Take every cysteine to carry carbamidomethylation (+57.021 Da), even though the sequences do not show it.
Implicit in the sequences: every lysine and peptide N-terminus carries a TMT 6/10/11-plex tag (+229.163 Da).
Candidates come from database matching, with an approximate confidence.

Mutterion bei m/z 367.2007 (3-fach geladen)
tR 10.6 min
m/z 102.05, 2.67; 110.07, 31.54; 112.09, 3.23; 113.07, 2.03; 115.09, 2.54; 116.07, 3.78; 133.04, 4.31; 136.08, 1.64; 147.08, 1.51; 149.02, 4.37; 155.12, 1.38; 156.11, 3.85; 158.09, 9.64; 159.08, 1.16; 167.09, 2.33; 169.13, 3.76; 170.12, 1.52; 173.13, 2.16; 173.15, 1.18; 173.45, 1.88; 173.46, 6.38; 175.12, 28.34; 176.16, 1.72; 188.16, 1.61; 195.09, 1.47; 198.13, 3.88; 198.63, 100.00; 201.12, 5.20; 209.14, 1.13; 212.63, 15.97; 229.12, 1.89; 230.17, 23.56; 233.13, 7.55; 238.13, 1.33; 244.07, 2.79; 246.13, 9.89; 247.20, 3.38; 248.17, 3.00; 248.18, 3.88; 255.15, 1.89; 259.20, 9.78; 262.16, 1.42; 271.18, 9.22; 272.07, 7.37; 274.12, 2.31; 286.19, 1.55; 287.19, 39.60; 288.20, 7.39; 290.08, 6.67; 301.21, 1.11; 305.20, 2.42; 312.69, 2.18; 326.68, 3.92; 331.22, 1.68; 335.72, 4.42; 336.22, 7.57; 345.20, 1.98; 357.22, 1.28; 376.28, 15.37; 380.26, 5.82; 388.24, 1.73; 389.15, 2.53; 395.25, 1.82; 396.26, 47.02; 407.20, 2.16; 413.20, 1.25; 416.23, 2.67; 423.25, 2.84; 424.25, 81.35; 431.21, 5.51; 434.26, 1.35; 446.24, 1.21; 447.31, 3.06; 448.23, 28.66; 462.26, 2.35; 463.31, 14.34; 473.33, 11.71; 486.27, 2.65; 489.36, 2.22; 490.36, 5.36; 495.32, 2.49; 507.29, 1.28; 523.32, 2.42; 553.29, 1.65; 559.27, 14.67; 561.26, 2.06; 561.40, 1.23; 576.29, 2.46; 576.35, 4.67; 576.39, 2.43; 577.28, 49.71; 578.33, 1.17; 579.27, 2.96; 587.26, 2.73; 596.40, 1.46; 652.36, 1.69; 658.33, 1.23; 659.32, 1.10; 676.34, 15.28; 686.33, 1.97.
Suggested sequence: GHVECLR
Match probability: 0.99
Calculated mass: 1098.5807 Da | Precursor mass error: -0.4 ppm | Explained intensity: 61% | Protein's organism: Homo sapiens | Measured neutral mass: 1098.580 Da | Order not shown by the fragments: none
Peak labels:
b2: 424.25
y4: 577.28
a2: 396.26
b1: 287.19
imm H: 110.07
y3: 448.23
y1: 175.12
intact tag: 230.17
b2(2+): 212.63
y5: 676.34
y4-18: 559.27
int CL-28: 246.13
a1: 259.20
y1-17: 158.09
y2-17: 271.18
y2: 288.20
int EC-18: 272.07
int EC: 290.08
y3-17: 431.21
int VE-28: 201.12
imm C(cam): 133.04
b4(2+): 326.68
imm R-17: 112.09
imm E: 102.05
int VEC: 389.15
a3: 495.32
b3: 523.32
int CL: 274.12
y6(2+): 407.20
int VE: 229.12
b4: 652.36
b3(2+): 262.16
y5-18: 658.33
y5-17: 659.32

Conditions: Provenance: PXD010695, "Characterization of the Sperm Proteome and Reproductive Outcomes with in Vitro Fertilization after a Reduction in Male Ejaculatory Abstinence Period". The sample was taken from Homo sapiens. Enzyme: trypsin. The mass spectrometer used was Orbitrap Fusion, with HCD as the fragmentation method.